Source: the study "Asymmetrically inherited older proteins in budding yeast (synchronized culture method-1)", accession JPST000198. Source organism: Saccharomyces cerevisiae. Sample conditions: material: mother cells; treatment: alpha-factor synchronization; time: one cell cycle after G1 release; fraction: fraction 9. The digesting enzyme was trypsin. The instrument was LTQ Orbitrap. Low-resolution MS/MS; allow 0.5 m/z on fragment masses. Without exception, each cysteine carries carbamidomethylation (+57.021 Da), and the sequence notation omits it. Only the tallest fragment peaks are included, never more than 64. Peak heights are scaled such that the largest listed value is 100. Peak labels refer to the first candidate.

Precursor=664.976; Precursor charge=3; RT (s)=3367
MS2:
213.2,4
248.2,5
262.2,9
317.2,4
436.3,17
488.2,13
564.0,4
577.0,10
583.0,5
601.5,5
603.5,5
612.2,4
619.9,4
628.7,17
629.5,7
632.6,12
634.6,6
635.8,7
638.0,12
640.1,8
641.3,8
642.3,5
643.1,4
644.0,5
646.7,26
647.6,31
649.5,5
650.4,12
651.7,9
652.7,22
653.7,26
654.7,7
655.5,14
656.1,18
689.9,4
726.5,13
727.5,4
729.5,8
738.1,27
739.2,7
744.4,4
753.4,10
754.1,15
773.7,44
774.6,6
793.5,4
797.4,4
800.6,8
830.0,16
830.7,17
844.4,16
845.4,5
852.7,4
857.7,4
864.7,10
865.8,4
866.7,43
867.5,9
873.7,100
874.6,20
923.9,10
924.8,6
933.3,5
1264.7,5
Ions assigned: 262.2 y2 | 488.2 y4 | 601.5 y5 | 729.5 y6 | 844.4 y7 | 738.1 y12++ | 773.7 y13++ | 830.0 y14++ | 873.7 y15++ | 248.2 b2 | 1264.7 b11 | 753.4 b13++ | 866.7 b15++ | 923.9 b16++ | 317.2 b3-H2O | 744.4 b13-H2O++ | 632.6 b11++ or y10-NH3++ | 845.4 y7 13C
Top candidate: SCSIAGHCYIDKIPEDK 0.99
Modified residues: only the fixed ones
Calculated mass: 1991.9081 Da
Bonds covered: 10 of 16
Protein: Phospholipid-transporting ATPase DRS2 (DRS2, P39524)
Species: Saccharomyces cerevisiae
Precursor neutral mass: 1991.906 Da
Order not fixed by the main ion series: S1-C2, G6-I10, P14-E15